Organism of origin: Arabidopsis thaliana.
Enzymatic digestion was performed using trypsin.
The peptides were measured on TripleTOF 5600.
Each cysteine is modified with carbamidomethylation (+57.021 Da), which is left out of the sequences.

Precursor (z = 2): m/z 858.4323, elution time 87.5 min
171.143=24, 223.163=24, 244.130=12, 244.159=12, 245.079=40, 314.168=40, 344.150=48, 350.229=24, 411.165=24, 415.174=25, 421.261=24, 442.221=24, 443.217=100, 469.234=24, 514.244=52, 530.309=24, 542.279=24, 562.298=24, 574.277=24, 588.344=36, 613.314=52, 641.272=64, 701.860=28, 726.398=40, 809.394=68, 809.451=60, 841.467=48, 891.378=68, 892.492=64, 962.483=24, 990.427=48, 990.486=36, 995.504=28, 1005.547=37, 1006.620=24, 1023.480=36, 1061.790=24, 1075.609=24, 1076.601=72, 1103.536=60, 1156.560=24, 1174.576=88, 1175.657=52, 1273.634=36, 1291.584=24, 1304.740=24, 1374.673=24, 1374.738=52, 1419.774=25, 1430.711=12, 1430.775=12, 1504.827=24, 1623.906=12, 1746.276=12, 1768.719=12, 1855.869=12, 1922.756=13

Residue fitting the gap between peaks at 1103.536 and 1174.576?
A gap of 71.040 fits alanine (A), residue mass 71.037.

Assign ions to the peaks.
[(171.143, "a2"), (244.159, "y2"), (245.079, "DE internal"), (314.168, "b3"), (411.165, "y3"), (415.174, "DEVA internal"), (442.221, "y4-H3PO4"), (443.217, "b4"), (542.279, "b5"), (588.344, "y11-H3PO4²⁺"), (613.314, "b6"), (641.272, "y5"), (701.860, "y12²⁺"), (726.398, "b7"), (809.451, "parent-H3PO4²⁺"), (891.378, "y7"), (892.492, "y8-H3PO4"), (990.486, "y8"), (1005.547, "y9-H3PO4"), (1075.609, "b10"), (1076.601, "y10-H3PO4"), (1103.536, "y9"), (1156.560, "y10-H2O"), (1174.576, "y10"), (1175.657, "y11-H3PO4"), (1273.634, "y11"), (1304.740, "y12-H3PO4"), (1374.738, "b13-H3PO4"), (1419.774, "y13-H3PO4")]

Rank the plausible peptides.
VVDEVAIVHLTES[Phospho]PK - highly likely, 95%

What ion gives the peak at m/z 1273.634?
Peak at m/z 1273.634, assigned y11: the last 11 residues (VAIVHLTESPK), charge 1+.

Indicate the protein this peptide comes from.
RRM domain-containing protein (C24_LOCUS24749, A0A5S9YBN2), residues 267 to 281 (other genes whose proteins hold it: 3).